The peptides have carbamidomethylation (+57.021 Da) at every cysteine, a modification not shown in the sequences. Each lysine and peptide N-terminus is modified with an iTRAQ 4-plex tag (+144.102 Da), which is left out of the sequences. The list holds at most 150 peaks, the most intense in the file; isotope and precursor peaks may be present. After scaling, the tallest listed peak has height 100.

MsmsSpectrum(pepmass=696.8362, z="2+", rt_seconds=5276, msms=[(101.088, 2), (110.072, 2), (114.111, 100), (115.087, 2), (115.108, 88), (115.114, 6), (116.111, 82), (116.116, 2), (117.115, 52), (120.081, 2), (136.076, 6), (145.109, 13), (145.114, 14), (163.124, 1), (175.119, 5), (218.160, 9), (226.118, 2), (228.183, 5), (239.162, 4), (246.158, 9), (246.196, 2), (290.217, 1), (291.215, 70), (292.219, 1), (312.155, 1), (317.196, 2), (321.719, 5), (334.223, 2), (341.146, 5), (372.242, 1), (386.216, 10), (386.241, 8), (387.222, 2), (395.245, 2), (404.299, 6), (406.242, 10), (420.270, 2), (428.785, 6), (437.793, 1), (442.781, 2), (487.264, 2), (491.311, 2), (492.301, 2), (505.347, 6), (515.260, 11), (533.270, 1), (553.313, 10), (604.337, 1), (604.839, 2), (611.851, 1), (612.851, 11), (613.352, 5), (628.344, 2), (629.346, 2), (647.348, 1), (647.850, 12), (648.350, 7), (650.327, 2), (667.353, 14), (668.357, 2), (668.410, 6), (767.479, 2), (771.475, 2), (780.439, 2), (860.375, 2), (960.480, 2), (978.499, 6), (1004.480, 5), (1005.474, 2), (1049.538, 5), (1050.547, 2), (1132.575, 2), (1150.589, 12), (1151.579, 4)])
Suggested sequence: TAS(ph)EINFDK
Assignment confidence: confident
Molecular formula: C52[13C]6H94N13[15N]2O22P
Mass error: +0.1 ppm
Matched intensity: 77%
Bonds covered: 7 of 8
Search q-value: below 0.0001
From protein: Mitogen-activated protein kinase kinase kinase kinase 5 (Map4k5, Q8BPM2)
Residues: 333-341
Measured neutral mass: 1391.658 Da
Ion assignments: y1 at 291.22; y2 at 406.24; y3 at 553.31; y4 at 667.35; y5 at 780.44; b1 at 246.16; b2 at 317.20; y4-NH3 at 650.33; y7-H3PO4 at 978.50; y8-H3PO4 at 1049.54; b3-H3PO4 at 386.22; b4-H3PO4 at 515.26; b5-H3PO4 at 628.34; b8-H3PO4 at 1004.48; a1 at 218.16; p-H3PO4²⁺ at 647.85; immonium F at 120.08; tag ion at 145.11; tag reporter at 114.11; tag reporter at 115.11; tag reporter at 115.11; tag reporter at 116.11; tag reporter at 116.12; tag reporter at 117.12; y1 13C at 292.22; b3-H3PO4 13C at 387.22; p-H3PO4²⁺ 13C at 648.35; y4 13C at 668.36; y8-H3PO4 13C at 1050.55

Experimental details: Taxonomy: Mus musculus. Recorded for this sample: material: primary astrocytes; extract: singly phosphorylated peptides; fraction: 2. Peptides were produced with trypsin as the protease. The spectra were recorded on Q Exactive.